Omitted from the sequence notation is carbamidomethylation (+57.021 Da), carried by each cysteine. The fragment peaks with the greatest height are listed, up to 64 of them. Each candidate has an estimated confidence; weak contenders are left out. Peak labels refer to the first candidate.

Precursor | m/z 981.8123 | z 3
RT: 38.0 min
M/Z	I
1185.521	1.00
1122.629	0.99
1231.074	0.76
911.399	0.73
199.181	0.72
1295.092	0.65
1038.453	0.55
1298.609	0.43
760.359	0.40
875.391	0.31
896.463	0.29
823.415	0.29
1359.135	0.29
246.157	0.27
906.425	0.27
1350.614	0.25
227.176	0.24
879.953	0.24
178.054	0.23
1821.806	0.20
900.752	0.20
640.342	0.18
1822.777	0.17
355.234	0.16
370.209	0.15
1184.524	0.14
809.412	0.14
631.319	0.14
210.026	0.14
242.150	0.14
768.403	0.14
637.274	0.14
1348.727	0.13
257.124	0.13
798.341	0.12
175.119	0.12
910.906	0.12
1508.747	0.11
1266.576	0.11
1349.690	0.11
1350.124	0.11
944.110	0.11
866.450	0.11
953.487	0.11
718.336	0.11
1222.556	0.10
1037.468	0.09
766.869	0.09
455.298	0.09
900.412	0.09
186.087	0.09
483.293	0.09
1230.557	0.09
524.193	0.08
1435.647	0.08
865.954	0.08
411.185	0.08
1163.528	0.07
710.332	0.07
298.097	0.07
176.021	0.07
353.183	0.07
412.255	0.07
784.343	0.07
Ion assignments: 175.119 = y1, 186.087 = internal QG, 199.181 = a2, 227.176 = b2, 242.150 = internal IQ, 246.157 = y2, 257.124 = internal QQ, 298.097 = internal CH, 355.234 = b3, 370.209 = internal IQGA, 411.185 = internal CHL, 412.255 = b4, 455.298 = a5, 483.293 = b5, 524.193 = internal PECH, 631.319 = y5, 637.274 = internal PECHL, 640.342 = internal PTIRGD, 718.336 = y11²⁺, 760.359 = y6, 784.343 = internal PECHLF, 798.341 = y12²⁺, 823.415 = b15²⁺, 875.391 = y7, 879.953 = b16²⁺, 906.425 = y23³⁺, 911.399 = y14²⁺, 944.110 = y24³⁺, 953.487 = b17²⁺, 1038.453 = y8, 1122.629 = b11, 1185.521 = y9, 1222.556 = y20-NH3²⁺, 1231.074 = y20²⁺, 1266.576 = y21²⁺, 1295.092 = y22²⁺, 1298.609 = y10, 1348.727 = b13, 1350.124 = y23-H2O²⁺, 1350.614 = y23-NH3²⁺, 1359.135 = y23²⁺, 1435.647 = y11, 1508.747 = b14, 1821.806 = y14
What it could be:
- LIQGAPTIRGDPECHLFYN[+0.9840]EQQEAR	99%
Modified residues: deamidation on N19
Chemical formula: C127H195N37O42S
Monoisotopic mass: 2942.3981 Da
Backbone bonds with an ion: 16 of 24
Protein match: Insulin-like growth factor-binding protein 2 (IGFBP2, P18065)
Location: 293-317
Precursor neutral mass: 2942.415 Da
Order not fixed by the main ion series: P6-D11, P12-E13, Q21-E23

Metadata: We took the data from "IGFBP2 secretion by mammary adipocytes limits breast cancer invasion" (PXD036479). The sample comes from Homo sapiens. The sample: material: conditioned medium; extract: GFP-trap immunoprecipitation after DTBP cross-linking. Digestion protease: trypsin. Instrument: Q Exactive HF, HCD.